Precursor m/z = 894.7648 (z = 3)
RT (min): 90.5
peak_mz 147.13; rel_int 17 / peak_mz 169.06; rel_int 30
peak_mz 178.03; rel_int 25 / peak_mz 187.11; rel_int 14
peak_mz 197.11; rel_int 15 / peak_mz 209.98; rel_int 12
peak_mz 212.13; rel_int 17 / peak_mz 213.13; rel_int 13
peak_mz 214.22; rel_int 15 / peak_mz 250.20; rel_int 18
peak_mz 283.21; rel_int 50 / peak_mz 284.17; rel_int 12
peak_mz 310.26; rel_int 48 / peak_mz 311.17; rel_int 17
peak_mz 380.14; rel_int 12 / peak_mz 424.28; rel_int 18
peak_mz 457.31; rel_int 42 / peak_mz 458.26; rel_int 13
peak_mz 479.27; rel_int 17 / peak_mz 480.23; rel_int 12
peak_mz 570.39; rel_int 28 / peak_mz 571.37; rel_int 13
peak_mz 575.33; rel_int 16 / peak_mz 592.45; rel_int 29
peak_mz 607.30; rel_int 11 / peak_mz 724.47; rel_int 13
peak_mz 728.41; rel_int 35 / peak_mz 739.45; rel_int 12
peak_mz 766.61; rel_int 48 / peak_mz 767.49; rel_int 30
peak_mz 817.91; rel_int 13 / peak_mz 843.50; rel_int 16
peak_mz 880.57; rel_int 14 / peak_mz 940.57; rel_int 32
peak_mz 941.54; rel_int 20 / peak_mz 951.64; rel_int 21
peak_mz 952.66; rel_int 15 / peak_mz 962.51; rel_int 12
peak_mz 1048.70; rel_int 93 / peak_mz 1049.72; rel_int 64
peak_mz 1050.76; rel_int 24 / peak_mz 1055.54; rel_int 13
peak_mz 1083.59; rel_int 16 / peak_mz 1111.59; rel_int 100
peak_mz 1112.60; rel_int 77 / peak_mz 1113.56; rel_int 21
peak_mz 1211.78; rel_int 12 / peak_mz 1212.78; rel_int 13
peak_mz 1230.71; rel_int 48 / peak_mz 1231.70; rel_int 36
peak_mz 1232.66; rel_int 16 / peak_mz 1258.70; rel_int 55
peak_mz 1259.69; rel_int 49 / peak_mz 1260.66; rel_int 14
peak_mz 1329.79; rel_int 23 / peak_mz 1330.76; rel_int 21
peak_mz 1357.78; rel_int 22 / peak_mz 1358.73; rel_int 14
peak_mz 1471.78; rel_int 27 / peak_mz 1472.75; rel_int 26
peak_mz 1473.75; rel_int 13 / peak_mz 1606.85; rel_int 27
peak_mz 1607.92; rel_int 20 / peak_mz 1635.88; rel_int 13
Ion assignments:
147.13	y1
310.26	y2
457.31	y3
458.26	y3 13C
570.39	y4
571.37	y4 13C
728.41	b6
766.61	y6
767.49	y6 13C
817.91	b14^2+
880.57	y7
940.57	b8
941.54	b8 13C
951.64	y8
952.66	y8 13C
1048.70	y9
1049.72	y9 13C
1083.59	a10
1111.59	b10
1112.60	b10 13C
1211.78	y10
1212.78	y21-H2O^2+
1258.70	b11
1259.69	b11 13C
1357.78	b12
1358.73	b12 13C
1471.78	b13
1472.75	b13 13C
Proposed peptides:
- C(pyrocam)PFPSRPDNGFVNYPANPVLFYK (prob. 0.65)

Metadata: Digested with trypsin. How were the ions fragmented? By HCD. The fragment scans are low resolution (about ±0.5 m/z).